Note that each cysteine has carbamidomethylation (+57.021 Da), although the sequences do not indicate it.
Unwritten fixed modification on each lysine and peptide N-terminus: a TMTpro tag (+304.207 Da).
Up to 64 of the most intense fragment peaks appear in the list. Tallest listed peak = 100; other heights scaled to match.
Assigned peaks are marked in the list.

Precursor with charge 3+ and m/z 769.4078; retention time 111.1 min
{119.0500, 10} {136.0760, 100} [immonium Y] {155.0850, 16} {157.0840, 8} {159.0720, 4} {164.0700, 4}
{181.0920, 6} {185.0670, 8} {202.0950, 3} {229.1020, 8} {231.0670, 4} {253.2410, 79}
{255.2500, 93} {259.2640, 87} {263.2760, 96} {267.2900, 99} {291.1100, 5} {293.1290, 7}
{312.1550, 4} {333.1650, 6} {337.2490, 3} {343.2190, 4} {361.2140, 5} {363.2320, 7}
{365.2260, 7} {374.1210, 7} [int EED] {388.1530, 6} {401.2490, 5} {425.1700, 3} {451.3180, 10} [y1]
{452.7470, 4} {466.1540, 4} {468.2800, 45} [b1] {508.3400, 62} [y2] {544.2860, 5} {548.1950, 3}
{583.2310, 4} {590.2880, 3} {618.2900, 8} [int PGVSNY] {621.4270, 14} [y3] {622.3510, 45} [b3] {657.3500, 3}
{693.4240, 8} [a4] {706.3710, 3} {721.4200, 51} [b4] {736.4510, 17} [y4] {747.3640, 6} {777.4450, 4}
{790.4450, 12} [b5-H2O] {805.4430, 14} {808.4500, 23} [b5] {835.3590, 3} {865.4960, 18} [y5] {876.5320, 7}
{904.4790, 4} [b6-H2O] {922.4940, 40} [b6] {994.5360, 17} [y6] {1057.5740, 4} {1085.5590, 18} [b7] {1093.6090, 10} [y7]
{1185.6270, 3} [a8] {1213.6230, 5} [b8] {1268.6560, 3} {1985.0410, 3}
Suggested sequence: YPGVSNYQVEEDIGK, probability 99%
Molecular formula: C91[13C]14H162N20[15N]4O33
Mass error: -3.1 ppm
Explained intensity: 44%
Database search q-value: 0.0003
Stretches of unproven order: P2-G3

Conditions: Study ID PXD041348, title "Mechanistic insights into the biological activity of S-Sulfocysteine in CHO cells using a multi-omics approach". The analysed material came from Cricetulus griseus. enzyme=trypsin. These spectra were measured on timsTOF Pro.